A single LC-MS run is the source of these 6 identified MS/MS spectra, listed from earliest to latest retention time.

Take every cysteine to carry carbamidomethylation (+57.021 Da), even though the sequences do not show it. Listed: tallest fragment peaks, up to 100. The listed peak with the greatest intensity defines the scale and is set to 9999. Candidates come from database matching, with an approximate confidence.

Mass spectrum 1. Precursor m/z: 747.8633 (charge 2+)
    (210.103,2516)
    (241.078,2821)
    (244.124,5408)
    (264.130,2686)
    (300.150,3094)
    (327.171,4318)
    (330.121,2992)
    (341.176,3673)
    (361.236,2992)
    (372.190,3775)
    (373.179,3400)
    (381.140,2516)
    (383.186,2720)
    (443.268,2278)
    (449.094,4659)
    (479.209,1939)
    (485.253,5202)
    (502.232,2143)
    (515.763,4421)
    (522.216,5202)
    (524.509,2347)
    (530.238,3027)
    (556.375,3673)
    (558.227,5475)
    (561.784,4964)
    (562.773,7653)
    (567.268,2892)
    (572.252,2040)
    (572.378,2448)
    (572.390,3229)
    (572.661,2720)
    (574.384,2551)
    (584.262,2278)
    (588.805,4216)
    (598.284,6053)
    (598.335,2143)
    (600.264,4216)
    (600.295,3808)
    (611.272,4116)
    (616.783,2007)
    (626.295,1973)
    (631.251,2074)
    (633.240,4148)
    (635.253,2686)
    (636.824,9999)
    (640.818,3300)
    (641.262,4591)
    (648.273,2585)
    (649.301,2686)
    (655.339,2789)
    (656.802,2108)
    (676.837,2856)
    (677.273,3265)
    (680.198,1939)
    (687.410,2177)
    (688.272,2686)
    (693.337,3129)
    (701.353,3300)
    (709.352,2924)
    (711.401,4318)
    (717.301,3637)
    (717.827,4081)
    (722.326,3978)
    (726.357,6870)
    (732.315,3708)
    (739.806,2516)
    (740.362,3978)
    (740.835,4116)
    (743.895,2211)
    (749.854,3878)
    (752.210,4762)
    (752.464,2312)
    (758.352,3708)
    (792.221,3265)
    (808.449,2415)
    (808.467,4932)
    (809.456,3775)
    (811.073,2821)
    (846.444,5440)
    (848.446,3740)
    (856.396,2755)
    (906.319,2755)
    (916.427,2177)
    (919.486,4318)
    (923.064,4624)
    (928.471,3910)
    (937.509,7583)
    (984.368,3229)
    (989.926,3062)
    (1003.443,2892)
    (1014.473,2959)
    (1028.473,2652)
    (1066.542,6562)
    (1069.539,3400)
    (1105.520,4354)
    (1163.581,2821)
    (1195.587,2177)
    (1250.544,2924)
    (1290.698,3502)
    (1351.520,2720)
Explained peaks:
485.253  y4
598.335  y5
711.401  y6
808.467  y7
937.509  y8
1066.542  y9
1195.587  y10
300.150  b3
919.486  y8-H2O
Proposed peptides:
1. ADLEEEPLLHNSK - highly likely, 90%
Modifications: none
Mass error: -16.1 ppm
Matched intensity: 11%
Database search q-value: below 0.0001

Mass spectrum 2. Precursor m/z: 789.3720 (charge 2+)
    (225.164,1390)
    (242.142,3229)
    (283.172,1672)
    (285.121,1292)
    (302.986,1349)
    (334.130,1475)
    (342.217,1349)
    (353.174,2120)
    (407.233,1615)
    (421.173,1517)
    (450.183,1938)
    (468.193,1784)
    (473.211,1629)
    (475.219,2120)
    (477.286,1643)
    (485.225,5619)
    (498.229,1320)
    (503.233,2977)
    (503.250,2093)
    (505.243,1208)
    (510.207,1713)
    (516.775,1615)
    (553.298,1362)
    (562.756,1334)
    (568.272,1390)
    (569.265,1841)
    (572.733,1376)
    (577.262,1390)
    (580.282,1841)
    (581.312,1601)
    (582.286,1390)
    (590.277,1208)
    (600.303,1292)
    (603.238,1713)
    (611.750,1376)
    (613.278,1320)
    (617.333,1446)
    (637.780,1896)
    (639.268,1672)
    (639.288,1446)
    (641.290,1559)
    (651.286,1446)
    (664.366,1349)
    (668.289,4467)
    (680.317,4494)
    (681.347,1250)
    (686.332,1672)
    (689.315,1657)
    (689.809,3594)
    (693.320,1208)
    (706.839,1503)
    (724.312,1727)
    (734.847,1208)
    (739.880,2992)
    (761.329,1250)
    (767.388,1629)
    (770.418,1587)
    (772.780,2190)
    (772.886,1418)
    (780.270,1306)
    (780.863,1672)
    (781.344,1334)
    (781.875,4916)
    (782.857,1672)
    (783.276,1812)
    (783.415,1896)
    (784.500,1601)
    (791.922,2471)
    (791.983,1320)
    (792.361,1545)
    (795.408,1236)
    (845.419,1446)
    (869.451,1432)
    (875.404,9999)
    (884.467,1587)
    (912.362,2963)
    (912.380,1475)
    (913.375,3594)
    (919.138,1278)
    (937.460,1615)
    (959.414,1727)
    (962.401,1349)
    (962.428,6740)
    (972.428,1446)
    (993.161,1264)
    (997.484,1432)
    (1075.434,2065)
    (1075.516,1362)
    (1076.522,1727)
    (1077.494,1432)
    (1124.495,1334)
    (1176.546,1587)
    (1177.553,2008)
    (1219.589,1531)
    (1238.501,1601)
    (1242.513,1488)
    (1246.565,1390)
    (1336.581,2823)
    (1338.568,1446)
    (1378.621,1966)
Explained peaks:
641.290  y5
875.404  y7
962.428  y8
1075.516  y9
1176.546  y10
689.315  y12++
503.250  b5
937.460  b9
577.262  b11++
761.329  y6-NH3
473.211  y8-NH3++
580.282  y10-NH3++
680.317  y12-H2O++
485.225  b5-H2O
686.332  b7-NH3
568.272  b11-H2O++
780.863  parent-NH3++
1076.522  y9 isotope
1177.553  y10 isotope
Proposed peptides:
1. SISNTLSPHDTFMK - highly likely, 90%
Modifications: none
Mass error: -16.5 ppm
Matched intensity: 26%
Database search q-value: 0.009

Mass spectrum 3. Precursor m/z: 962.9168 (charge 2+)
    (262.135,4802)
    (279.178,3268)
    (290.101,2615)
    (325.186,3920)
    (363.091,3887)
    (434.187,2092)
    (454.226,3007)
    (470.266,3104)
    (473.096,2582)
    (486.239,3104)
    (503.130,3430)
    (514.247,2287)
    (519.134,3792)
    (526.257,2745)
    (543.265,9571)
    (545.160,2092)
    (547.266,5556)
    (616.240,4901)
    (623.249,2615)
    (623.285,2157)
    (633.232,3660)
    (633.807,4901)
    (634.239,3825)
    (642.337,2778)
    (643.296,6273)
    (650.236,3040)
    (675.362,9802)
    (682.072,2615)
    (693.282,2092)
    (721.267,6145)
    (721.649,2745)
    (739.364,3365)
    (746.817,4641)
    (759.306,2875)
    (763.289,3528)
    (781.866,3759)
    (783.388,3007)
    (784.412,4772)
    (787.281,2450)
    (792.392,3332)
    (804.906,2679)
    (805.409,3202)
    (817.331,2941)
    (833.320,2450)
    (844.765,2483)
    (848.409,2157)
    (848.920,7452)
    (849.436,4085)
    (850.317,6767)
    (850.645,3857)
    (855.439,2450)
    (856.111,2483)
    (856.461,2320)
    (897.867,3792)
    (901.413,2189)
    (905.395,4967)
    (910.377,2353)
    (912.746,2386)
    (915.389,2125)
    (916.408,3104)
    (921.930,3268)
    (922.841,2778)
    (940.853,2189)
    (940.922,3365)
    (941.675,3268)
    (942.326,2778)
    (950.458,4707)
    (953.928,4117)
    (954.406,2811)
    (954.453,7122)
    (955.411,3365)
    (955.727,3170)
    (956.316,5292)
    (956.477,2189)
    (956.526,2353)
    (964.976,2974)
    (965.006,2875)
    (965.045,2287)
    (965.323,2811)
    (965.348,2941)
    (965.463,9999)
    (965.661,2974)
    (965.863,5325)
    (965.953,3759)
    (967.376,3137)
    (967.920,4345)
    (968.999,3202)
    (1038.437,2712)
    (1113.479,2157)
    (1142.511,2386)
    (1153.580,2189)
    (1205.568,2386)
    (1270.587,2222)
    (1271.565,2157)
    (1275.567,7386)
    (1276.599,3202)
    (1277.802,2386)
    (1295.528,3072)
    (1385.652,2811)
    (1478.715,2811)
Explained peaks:
262.135  y2
434.187  y4
547.266  y5
675.362  y6
905.395  y8
1275.567  y12
781.866  y15++
363.091  b3
650.236  b6
721.267  b7
850.317  b8
910.377  y17-H2O++
519.134  b5-H2O
693.282  a7
953.928  parent-H2O++
954.406  parent-NH3++
Proposed peptides:
1. SCDSSLAELGDDKLGDDK - highly likely, 90%
Modifications: only the fixed ones
Mass error: -9.2 ppm
Matched intensity: 21%
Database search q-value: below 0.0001

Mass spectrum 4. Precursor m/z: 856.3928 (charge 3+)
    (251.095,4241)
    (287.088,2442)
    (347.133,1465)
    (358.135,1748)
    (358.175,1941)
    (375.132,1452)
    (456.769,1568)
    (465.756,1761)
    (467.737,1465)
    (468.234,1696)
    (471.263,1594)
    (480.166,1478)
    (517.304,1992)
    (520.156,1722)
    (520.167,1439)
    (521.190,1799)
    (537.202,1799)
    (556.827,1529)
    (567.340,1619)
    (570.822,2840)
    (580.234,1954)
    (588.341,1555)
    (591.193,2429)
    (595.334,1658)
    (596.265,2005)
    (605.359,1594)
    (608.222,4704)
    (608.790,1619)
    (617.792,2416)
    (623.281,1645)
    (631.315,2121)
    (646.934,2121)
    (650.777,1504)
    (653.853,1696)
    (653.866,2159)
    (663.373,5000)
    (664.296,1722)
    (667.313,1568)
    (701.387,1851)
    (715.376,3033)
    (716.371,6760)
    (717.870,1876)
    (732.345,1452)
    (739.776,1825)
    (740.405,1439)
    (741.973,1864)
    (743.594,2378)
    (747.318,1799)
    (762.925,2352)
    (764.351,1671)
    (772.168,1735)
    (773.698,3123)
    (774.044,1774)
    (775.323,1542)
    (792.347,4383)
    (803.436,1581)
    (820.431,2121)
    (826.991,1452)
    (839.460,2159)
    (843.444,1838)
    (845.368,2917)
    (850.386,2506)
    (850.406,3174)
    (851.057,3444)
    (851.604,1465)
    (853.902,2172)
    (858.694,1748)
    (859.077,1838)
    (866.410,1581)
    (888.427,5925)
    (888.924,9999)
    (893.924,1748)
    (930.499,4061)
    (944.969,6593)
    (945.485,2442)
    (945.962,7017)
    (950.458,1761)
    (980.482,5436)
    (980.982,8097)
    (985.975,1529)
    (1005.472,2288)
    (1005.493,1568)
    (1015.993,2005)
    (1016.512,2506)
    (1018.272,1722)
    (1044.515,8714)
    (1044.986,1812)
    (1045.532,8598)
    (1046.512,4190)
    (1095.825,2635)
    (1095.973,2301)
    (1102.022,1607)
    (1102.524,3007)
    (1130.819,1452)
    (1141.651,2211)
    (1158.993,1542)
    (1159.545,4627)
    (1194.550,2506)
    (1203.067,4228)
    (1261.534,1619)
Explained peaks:
467.737  y8++
1005.493  y9
667.313  y12++
888.427  y16++
944.969  y17++
980.482  y18++
1015.993  y19++
1044.515  y20++
1102.022  y21++
480.166  b4
608.222  b6
792.347  b8
347.133  b3-H2O
520.167  b5-NH3
591.193  b6-NH3
775.323  b8-NH3
845.368  b9-H2O
580.234  a6
764.351  a8
850.406  parent-H2O+++
358.135  internal NDGA
888.924  y16++ isotope
980.982  y18++ isotope
1102.524  y21++ isotope
Proposed peptides:
1. YSNDGAALAELEEQAASADKPNFR - highly likely, 90%
Modifications: none
Mass error: -14.4 ppm
Matched intensity: 32%
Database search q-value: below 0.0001

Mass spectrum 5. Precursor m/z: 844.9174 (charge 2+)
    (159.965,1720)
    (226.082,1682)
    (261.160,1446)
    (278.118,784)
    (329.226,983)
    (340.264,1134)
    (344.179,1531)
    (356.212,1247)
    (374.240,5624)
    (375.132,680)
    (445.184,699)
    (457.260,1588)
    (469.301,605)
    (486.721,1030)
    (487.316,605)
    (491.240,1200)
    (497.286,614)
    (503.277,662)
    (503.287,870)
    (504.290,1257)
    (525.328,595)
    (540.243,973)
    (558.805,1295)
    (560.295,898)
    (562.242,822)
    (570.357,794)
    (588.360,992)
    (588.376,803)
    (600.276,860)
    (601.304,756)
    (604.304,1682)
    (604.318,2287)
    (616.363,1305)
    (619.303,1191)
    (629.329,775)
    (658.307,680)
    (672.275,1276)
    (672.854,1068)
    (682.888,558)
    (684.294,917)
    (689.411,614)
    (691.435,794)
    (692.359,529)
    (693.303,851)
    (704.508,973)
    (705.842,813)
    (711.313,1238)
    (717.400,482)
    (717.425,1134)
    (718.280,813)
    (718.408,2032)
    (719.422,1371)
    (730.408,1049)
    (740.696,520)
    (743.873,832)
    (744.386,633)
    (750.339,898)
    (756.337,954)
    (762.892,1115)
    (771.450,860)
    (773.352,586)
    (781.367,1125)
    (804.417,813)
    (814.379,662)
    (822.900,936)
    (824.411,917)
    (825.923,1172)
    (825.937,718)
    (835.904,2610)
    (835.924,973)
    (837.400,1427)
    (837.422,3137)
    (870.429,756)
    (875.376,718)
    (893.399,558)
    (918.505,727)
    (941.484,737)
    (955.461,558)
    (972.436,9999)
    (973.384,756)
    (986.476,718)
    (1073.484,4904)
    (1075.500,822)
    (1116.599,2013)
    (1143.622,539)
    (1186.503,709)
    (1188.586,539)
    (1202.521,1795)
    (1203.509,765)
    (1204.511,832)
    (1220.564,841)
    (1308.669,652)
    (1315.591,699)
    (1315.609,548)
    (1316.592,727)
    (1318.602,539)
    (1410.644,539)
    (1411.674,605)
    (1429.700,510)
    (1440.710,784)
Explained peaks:
503.277  y4
875.376  y7
972.436  y8
486.721  y8++
1073.484  y9
1202.521  y10
1315.609  y11
658.307  y11++
261.160  b2
374.240  b3
616.363  b5
1411.674  y12-NH3
705.842  y12-H2O++
835.924  parent-H2O++
344.179  internal LET
356.212  internal LLE
457.260  internal LLET
Proposed peptides:
1. FILLETPPCDLQDK - almost certain, 99%
Modifications: only the fixed ones
Mass error: -17.1 ppm
Matched intensity: 31%
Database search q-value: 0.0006

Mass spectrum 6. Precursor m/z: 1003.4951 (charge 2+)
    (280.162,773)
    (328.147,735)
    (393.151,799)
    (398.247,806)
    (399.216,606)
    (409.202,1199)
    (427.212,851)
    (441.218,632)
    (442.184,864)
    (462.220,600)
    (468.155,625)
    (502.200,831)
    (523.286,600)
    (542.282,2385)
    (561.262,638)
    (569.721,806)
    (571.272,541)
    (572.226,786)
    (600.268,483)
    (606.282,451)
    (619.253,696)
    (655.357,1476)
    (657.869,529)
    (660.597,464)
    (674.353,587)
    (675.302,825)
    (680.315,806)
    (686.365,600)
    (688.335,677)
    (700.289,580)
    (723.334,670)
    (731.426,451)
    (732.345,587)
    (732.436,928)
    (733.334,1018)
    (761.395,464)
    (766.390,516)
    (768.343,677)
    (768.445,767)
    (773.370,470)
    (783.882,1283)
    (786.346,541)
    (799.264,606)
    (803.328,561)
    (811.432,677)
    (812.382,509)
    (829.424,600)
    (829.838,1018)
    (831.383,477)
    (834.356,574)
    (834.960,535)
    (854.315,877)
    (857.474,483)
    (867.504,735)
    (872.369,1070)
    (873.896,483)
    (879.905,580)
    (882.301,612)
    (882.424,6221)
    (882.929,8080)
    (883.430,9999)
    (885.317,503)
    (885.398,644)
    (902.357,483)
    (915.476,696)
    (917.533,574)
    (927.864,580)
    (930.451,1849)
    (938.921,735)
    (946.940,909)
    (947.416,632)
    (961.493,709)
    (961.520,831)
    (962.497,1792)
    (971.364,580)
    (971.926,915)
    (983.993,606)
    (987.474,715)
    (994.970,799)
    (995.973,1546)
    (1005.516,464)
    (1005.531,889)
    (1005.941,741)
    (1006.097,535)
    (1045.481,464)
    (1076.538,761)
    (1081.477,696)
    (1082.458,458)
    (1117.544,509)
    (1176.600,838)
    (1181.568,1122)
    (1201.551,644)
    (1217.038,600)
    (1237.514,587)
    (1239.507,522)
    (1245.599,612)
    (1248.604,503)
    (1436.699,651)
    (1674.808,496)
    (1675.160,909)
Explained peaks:
761.395  y6
961.520  y8
1076.538  y9
1436.699  y12
882.424  y15++
946.940  y16++
831.383  b7
930.451  b8
1045.481  b9
1245.599  b11
994.970  parent-NH3++
882.929  y15++ isotope
883.430  y15++ 2nd isotope
Proposed peptides:
1. LEPTENFVDSICNNILK - highly likely, 90%
Modifications: only the fixed ones
Mass error: -3.5 ppm
Matched intensity: 34%
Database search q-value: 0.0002

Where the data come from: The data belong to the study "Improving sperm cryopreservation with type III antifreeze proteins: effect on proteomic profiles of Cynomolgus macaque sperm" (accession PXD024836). The study asks how antifreeze protein III (AFP III) protects cynomolgus macaque sperm during cryopreservation. Sperm proteomes of three groups were compared: fresh sperm, sperm frozen-thawed without AFP III, and sperm frozen-thawed with 0.1 µg/ml AFP III. Washed sperm were sonicated in lysis buffer, and protein was quantified by BCA and digested with trypsin. Peptides were separated on a 25 cm C18 column with a nanoElute UHPLC and analysed label-free on a timsTOF Pro in PASEF mode. Recorded for this sample: organism: Macaca fascicularis; material: sperm. For digestion, trypsin was used. Spectra from timsTOF Pro.